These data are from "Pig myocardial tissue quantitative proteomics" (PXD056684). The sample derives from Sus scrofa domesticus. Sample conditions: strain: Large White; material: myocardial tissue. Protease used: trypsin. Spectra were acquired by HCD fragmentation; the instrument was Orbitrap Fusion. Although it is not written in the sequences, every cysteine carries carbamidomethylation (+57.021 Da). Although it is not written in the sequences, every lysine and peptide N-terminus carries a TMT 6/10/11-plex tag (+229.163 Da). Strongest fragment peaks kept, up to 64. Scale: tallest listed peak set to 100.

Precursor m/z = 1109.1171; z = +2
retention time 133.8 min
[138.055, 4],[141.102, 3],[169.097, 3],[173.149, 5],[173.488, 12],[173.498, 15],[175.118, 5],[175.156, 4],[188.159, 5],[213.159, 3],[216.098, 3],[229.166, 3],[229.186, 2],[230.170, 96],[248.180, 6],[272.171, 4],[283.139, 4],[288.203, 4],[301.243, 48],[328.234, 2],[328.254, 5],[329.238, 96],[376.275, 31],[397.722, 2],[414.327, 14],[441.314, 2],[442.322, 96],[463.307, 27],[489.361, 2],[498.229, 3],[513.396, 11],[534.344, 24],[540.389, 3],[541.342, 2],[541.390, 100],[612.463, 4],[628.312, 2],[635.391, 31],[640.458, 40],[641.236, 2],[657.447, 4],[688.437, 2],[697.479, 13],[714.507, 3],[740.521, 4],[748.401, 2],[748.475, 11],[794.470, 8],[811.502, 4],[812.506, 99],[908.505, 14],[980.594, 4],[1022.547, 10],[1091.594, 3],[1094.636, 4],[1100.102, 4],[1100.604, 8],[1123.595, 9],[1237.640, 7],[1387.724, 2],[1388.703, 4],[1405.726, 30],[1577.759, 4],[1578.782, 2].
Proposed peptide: VIVVGN[+0.9840]PANTNCLTASK (99%)
Formula: C90[13C]8H167N23[15N]2O30S
Calculated mass: 2216.2240 Da
Cleavages seen: 15 of 16
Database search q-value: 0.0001
Order not fixed by the main ion series: P7-A8
Matched peaks: b3 = 541.390, b6 = 812.506, b1 = 329.238, b2 = 442.322, tag ion = 230.170, a1 = 301.243, b4 = 640.458, y1 = 376.275, y4 = 635.391, y11 = 1405.726, y2 = 463.307, y3 = 534.344, a2 = 414.327, y6 = 908.505, b5 = 697.479, y5 = 748.475, a3 = 513.396, y7 = 1022.547, y8 = 1123.595, prec-NH3^2+ = 1100.604, y9 = 1237.640, int(PAN) = 283.139, a4 = 612.463, y11-NH3 = 1388.703, b8 = 980.594, prec-H2O^2+ = 1100.102, b9 = 1094.636, int(PANTN) = 498.229, int(PA) = 169.097, int(PA-CO) = 141.102, int(NT) = 216.098, int(IV) = 213.159, y11-H2O = 1387.724